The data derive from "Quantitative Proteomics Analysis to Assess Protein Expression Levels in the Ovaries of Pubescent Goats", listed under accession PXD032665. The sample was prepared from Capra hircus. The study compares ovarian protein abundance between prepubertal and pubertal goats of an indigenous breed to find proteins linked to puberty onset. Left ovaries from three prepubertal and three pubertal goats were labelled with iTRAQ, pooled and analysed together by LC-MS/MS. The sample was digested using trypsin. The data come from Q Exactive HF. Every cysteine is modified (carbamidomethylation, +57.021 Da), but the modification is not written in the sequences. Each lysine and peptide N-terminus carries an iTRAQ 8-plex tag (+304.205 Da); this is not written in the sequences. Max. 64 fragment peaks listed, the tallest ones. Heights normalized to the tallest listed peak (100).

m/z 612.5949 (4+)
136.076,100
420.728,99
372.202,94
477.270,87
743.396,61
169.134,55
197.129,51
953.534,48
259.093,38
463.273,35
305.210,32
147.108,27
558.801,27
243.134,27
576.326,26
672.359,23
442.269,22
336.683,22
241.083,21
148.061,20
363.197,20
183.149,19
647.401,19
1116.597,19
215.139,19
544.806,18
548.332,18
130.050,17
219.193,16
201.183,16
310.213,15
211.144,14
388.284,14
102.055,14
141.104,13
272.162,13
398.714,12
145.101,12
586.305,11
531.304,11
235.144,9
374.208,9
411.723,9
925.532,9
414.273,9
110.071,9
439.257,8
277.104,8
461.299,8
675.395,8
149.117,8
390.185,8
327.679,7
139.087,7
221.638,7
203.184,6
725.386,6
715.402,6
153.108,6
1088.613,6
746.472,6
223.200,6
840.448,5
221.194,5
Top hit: HTEAPLYVVDKPVLEE
Match confidence: 0.99
Also possible: -
PTMs: only the fixed ones; Monoisotopic mass: 2446.3569 Da; Precursor mass error: -2.6 ppm; Neutral mass: 2446.350 Da; Peptide ends: one end was not made by the enzyme; Order not shown by the fragments: V8-K11, P12-V13
Fragment ions:
mz,ion
148.061,y1
277.104,y2
390.185,y3
586.305,y5
442.269,b1
221.638,b1^2
272.162,b2^2
672.359,b3
336.683,b3^2
743.396,b4
372.202,b4^2
840.448,b5
420.728,b5^2
953.534,b6
477.270,b6^2
1116.597,b7
558.801,b7^2
130.050,y1-H2O
259.093,y2-H2O
327.679,b3-H2O^2
725.386,b4-H2O
363.197,b4-H2O^2
411.723,b5-H2O^2
414.273,a1
715.402,a4
925.532,a6
169.134,PV-CO internal
183.149,PL-CO internal
197.129,PV internal
211.144,PL internal
215.139,LE-CO internal
243.134,LE internal
310.213,PVL internal
374.208,PLY internal
548.332,DK internal
647.401,VDK internal
746.472,VVDK internal
102.055,immonium E
110.071,immonium H
136.076,immonium Y
305.210,whole tag